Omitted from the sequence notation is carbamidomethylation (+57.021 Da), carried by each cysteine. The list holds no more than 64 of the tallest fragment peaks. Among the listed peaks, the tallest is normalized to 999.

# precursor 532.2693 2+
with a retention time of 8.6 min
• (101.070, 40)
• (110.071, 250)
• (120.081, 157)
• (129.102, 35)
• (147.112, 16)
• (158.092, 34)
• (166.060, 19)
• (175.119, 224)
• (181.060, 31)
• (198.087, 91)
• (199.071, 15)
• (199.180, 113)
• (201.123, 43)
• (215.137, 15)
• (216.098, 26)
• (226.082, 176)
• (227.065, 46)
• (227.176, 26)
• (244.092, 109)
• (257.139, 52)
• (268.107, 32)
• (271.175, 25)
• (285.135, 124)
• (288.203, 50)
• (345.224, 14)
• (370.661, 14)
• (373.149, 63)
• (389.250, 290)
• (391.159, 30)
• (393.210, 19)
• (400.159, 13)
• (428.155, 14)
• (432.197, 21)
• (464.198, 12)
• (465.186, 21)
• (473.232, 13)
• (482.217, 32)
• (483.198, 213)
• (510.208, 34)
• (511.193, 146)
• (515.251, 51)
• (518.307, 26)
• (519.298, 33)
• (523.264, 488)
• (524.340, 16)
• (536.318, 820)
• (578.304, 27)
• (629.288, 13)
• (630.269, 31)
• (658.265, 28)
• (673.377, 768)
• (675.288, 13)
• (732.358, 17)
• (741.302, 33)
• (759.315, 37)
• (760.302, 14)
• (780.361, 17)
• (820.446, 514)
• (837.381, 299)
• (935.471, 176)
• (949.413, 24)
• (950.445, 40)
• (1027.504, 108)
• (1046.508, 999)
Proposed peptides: {"QDFHFTLR": "firm"}
PTMs: none
Elemental formula: C49H70N14O13
Mass error: -0.6 ppm
Explained intensity: 65%
Backbone bonds with an ion: 7 of 7
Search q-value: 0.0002
Precursor neutral mass: 1062.524 Da
Order taken from the database: none
Fragment matches: 536.318 = y4, 673.377 = y5, 820.446 = y6, 523.264 = parent-18^2+, 389.250 = y3, 110.071 = Imm-H, 175.119 = y1, 226.082 = b2-18, 935.471 = y7, 120.081 = Imm-F, 511.193 = b4-17, 285.135 = internal FH, 244.092 = b2, 373.149 = b3-18, 257.139 = internal FH-28, 288.203 = y2, 227.065 = b2-17, 101.070 = a1, 759.315 = b6-17, 158.092 = y1-17, 510.208 = b4-18, 391.159 = b3, 658.265 = b5-17, 518.307 = y4-18, 216.098 = a2, 271.175 = y2-17, 215.137 = internal TL, 675.288 = b5, 400.159 = internal DFH

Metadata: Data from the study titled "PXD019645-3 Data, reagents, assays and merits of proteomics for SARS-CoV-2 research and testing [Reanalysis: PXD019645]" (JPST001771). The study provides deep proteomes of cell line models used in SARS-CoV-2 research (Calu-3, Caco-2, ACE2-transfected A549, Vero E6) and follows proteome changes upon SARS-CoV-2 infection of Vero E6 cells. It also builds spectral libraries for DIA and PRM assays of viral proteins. The sample: material: cells. Digestion of the proteins employed trypsin. MS/MS acquired on Orbitrap Fusion Lumos.